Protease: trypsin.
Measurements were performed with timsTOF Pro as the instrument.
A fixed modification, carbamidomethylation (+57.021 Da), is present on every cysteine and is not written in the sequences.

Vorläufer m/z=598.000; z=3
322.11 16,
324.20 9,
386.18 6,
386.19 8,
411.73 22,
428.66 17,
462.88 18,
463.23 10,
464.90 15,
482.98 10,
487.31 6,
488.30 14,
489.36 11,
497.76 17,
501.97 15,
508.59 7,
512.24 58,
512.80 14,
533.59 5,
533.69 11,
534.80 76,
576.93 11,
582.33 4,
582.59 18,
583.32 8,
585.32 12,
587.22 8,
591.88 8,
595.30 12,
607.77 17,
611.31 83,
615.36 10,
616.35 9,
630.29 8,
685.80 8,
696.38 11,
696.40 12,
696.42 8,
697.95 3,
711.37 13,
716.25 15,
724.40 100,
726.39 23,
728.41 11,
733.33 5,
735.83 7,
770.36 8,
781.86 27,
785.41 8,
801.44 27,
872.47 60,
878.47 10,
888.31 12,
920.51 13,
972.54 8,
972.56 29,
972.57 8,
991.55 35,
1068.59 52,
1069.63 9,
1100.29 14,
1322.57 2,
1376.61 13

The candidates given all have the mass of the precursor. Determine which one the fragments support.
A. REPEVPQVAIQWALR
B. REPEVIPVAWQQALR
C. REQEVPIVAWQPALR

Option: B; peptide: REPEVIPVAWQQALR. Per candidate, the matched b and y ions number 2 for A, 11 for B and 0 for C.

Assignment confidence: almost certain, 99%
What each peak is:
b6	724.40
b5	611.31
y9++	534.80
y7	872.47
b4	512.24
y9	1068.59
b9	991.55
y6	801.44
b8	920.51
y12-H2O++	696.40
y5	615.36
a5	583.32
internal AWQ	386.18
y4	487.31